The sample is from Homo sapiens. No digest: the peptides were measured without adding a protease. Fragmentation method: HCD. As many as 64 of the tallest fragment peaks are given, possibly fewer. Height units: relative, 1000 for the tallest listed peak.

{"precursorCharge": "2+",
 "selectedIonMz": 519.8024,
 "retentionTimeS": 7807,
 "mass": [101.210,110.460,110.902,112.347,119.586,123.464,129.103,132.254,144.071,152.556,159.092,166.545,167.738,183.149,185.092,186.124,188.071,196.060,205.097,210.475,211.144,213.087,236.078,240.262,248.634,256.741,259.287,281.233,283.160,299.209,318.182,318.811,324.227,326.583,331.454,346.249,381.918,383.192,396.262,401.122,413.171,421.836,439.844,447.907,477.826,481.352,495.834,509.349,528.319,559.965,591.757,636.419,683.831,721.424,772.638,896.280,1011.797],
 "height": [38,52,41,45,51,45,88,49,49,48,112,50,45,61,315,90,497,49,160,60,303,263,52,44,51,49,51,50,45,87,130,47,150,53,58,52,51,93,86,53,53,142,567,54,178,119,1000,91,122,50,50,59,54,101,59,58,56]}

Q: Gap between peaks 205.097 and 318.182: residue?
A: The spacing comes out at 113.085. That corresponds to leucine or isoleucine (L/I), residue mass 113.084.

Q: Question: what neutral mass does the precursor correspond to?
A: By the relation M = (m/z − 1.00728) × 2, M is 1037.590 Da.

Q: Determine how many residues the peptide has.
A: Peptide length = 9 residues.

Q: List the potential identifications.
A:
* DPLGKPLLW, 99%

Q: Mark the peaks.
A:
ion	m/z
a2	185.092
b2	213.087
y1	205.097
y2	318.182
y4	528.319
immonium W	159.092
b7	721.424
b4	383.192

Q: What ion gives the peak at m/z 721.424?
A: The signal at m/z 721.424 corresponds to b7, namely the first 7 residues (DPLGKPL), charge 1+.